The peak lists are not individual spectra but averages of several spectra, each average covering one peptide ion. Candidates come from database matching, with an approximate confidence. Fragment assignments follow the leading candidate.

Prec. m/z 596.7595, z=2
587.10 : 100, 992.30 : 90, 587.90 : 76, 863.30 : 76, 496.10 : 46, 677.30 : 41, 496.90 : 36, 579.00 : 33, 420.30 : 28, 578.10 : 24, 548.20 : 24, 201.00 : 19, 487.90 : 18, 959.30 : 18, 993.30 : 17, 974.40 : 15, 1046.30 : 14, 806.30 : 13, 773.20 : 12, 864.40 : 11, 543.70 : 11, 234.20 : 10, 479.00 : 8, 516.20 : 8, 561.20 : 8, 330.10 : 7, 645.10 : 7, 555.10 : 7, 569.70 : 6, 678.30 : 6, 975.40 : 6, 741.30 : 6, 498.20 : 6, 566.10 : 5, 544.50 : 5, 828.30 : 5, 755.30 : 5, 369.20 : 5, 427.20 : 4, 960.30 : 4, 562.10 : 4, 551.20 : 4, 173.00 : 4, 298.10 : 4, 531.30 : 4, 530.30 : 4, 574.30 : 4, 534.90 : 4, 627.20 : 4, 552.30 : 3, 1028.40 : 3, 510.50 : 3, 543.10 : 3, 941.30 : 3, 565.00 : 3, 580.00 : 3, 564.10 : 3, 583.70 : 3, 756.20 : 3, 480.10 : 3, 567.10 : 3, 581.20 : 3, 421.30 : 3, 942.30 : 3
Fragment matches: 234.20 [y2] | 420.30 [y3] | 548.20 [y4] | 677.30 [y5] | 806.30 [y6] | 863.30 [y7] | 992.30 [y8] | 561.20 [y9++] | 201.00 [b2] | 330.10 [b3] | 516.20 [b5] | 645.10 [b6] | 773.20 [b7] | 959.30 [b8] | 1046.30 [b9] | 974.40 [y8-H2O] | 369.20 [b4-H2O] | 498.20 [b5-H2O] | 627.20 [b6-H2O] | 755.30 [b7-H2O] | 941.30 [b8-H2O] | 1028.40 [b9-H2O] | 173.00 [a2] | 421.30 [y3 isotope] | 678.30 [y5 isotope] | 864.40 [y7 isotope] | 960.30 [b8 isotope] | 993.30 [y8 isotope]
First choice: AEEGEEQWSK (prob. 99%)
PTMs: none
Matched intensity: 50%
Bonds covered: 9 of 9
Order not shown by the fragments: none

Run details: The sample was obtained from Schizosaccharomyces pombe. These are CID spectra. Fragment masses are of low resolution, good to about 0.5 m/z.